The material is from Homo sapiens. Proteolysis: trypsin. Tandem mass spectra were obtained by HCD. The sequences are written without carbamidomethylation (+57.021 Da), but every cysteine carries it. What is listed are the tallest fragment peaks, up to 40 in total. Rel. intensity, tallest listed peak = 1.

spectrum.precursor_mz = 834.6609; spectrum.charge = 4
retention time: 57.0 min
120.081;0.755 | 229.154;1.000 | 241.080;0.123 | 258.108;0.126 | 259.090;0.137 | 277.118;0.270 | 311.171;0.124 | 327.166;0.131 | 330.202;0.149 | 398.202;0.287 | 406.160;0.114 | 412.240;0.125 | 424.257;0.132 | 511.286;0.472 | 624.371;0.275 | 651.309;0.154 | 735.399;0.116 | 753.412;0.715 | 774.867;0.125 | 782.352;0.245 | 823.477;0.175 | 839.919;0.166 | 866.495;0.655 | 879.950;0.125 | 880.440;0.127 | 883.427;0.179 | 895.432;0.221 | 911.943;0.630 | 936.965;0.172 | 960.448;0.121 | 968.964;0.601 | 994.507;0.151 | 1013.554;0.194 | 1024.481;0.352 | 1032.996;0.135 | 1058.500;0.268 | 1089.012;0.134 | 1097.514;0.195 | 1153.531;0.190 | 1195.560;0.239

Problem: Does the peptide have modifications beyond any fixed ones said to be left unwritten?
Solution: Yes, the following: oxidation on M27.

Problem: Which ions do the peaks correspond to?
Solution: 120.081 [imm(F)]; 753.412 [b8]; 866.495 [b9]; 911.943 [y15 2+]; 968.964 [y16 2+]; 511.286 [b6]; 1024.481 [y17-NH3 2+]; 398.202 [b5]; 624.371 [b7]; 277.118 [FE internal]; 1058.500 [y8]; 782.352 [y6]; 1195.560 [y9]; 895.432 [y7]; 1097.514 [y18 2+]; 1013.554 [b10]; 1153.531 [y19-NH3 2+]; 883.427 [y14 2+]; 936.965 [y16-CH4SO 2+]; 839.919 [y13 2+]; 651.309 [y5]; 994.507 [y8-CH4SO]; 259.090 [EE internal]; 1032.996 [y17 2+]; 1089.012 [y18-NH3 2+]; 424.257 [PAAAI internal]; 327.166 [b4]; 258.108 [EQ internal]; 774.867 [y12-NH3 2+]; 311.171 [PAAA internal]; 241.080 [EE-H2O internal]; 960.448 [y16-NH3 2+]; 735.399 [b8-H2O]; 406.160 [FEE internal]

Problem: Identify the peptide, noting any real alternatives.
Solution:
* SPAAAILELFEEQNGSLQELHYLMTVM[Oxidation]ER, 95%

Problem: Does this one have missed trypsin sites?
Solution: None.

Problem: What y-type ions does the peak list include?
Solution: y5, y6, y7, y8, y9, y13, y14, y15, y16, y17 and y18.